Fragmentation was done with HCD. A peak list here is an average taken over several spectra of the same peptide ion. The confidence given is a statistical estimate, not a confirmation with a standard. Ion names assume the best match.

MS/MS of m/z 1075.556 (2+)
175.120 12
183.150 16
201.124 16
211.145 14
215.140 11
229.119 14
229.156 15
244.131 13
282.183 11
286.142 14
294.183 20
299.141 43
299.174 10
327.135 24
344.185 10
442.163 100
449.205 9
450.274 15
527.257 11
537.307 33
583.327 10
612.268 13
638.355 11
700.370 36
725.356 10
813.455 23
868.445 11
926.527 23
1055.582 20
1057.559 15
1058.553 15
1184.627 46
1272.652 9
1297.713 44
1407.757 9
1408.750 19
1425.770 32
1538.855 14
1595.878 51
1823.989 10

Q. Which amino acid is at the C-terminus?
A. K, lysine.

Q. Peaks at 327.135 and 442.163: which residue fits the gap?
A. The gap equals 115.028 and corresponds to aspartate (D), which has a residue mass of 115.027.

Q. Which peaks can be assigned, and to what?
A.
mz,ion
294.183,y2 +FK
450.274,y4 +GV
537.307,y5 +S
700.370,y6 +Y
813.455,y7 +L
1055.582,y9 +EL
1184.627,y10 +E
1297.713,y11 +I
1425.770,y12 +Q
1538.855,y13 +L
1595.878,y14 +G
1823.989,y16 +DI
327.135,b2 +YY
442.163,b3 +D
612.268,b5 +IG
725.356,b6 +L
1407.757,y12-18
1408.750,y12-17
299.141,a2
201.124,DI-28 internal
229.119,DI internal
244.131,SGV internal
286.142,DIG internal
299.174,GLQ internal
449.205,YDIG internal

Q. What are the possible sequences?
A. YYDIGLQIEELLYSGVFK
P(correct): 99%

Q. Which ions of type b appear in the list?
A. b2, b3, b5 and b6.

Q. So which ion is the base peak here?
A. The peak at m/z 442.163 belongs to b3, i.e. the first 3 residues (YYD), charge 1+.